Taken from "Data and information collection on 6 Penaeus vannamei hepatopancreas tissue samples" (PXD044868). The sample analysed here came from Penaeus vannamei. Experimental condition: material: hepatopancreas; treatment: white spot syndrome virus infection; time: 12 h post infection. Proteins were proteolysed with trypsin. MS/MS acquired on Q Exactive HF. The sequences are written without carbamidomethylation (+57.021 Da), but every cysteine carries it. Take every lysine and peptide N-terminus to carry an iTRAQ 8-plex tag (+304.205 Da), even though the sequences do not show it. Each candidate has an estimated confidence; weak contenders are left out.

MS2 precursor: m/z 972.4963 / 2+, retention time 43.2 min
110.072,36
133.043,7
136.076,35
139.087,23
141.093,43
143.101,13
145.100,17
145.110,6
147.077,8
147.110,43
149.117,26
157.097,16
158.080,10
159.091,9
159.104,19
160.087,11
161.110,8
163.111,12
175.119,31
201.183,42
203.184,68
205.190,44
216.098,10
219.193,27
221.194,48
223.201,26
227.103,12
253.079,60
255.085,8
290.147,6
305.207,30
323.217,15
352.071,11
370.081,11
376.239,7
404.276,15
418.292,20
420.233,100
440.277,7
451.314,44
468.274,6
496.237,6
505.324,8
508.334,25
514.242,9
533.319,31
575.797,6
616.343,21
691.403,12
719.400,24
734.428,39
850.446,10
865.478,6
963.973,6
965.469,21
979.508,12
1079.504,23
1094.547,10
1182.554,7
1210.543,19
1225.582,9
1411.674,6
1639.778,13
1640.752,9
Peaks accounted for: 159.091 immonium W, 305.207 tag ion, 420.233 b_1, 451.314 y_1, 505.324 a_2, 508.334 y_2, 533.319 b_2, 691.403 a_3, 719.400 b_3, 734.428 y_4, 850.446 b_4, 865.478 y_5, 963.973 precursor-NH3++, 965.469 b_5, 979.508 y_6, 1079.504 b_6, 1094.547 y_7, 1182.554 a_7, 1210.543 b_7, 1225.582 y_8, 1411.674 y_9
Suggested sequence: DLWMDNMPEGK (prob. 0.99)
PTMs: only the fixed ones; Cleavages seen: 9 of 10; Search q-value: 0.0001; Organism: Penaeus vannamei; Specificity: one end was not made by the enzyme; Residues whose order the peaks leave open: P8-E9